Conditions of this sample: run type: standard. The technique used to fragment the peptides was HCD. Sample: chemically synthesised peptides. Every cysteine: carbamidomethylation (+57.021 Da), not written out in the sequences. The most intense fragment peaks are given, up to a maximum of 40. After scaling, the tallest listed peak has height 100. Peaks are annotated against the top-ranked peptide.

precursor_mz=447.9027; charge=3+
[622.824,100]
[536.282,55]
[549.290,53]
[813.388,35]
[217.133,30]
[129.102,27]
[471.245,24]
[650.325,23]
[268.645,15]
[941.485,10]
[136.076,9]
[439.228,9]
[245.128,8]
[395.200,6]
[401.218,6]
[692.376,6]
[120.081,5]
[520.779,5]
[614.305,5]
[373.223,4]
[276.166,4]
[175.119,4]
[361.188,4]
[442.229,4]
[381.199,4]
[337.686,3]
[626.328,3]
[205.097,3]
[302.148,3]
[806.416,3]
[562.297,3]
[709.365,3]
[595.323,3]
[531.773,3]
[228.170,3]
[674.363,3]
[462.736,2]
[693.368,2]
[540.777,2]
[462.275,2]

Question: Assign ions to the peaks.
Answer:
120.081 Imm-F
136.076 Imm-Y
175.119 y1
205.097 internal FG
217.133 a2
228.170 internal VK
245.128 b2
268.645 y4^2
276.166 y2
302.148 b3
337.686 b6-H2O^2
373.223 a4
395.200 b7-NH3^2
401.218 b4
439.228 y3
442.229 p-NH3^3
462.736 y7-NH3^2
471.245 y7^2
520.779 y8^2
536.282 y4
540.777 y9-NH3^2
549.290 y9^2
614.305 y10-NH3^2
622.824 y10^2
650.325 y5
674.363 b6-H2O
692.376 b6
806.416 b7
813.388 y6
941.485 y7

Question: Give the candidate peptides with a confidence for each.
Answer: PFGVKYNPYTR
Reliability: 99%
Runners-up: none in contention

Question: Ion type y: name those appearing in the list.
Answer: y1, y2, y3, y4, y5, y6, y7, y8, y9 and y10.

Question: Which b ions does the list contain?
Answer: b2, b3, b4, b6 and b7.